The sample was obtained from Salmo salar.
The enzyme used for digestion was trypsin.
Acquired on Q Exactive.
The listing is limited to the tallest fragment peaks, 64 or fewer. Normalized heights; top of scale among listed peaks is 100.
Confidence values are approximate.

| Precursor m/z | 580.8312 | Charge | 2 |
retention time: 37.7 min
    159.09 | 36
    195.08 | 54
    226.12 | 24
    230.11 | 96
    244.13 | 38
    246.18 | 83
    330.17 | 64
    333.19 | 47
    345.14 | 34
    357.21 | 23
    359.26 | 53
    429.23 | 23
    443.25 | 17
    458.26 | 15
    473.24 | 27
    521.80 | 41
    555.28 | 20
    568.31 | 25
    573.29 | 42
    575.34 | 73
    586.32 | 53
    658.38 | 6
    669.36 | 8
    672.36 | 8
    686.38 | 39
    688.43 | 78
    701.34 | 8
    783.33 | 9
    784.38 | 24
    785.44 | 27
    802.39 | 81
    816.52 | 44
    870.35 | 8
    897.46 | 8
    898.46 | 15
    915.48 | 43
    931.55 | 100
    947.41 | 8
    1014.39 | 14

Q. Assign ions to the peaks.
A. [(246.18, "y2 +VK"), (359.26, "y3 +I"), (575.34, "y5 +TD"), (688.43, "y6 +I"), (816.52, "y7 +K"), (931.55, "y8 +D"), (230.11, "b2 +TQ"), (345.14, "b3 +D"), (473.24, "b4 +K"), (586.32, "b5 +I"), (802.39, "b7 +TD"), (915.48, "b8 +I"), (521.80, "y9-17^2+"), (568.31, "b5-18"), (669.36, "b6-18"), (784.38, "b7-18"), (897.46, "b8-18"), (898.46, "b8-17"), (244.13, "internal DK"), (330.17, "internal ITD"), (357.21, "internal DKI"), (429.23, "internal TDIV"), (443.25, "internal ITDI"), (458.26, "internal DKIT")]

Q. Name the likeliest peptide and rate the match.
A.
1. TQDKITDIVK (99%)

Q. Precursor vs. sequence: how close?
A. The calculated value is m/z 580.8297, and the resulting error is +2.6 ppm.

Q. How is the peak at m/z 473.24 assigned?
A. What appears at m/z 473.24 is b4, namely the first 4 residues (TQDK), charge 1+.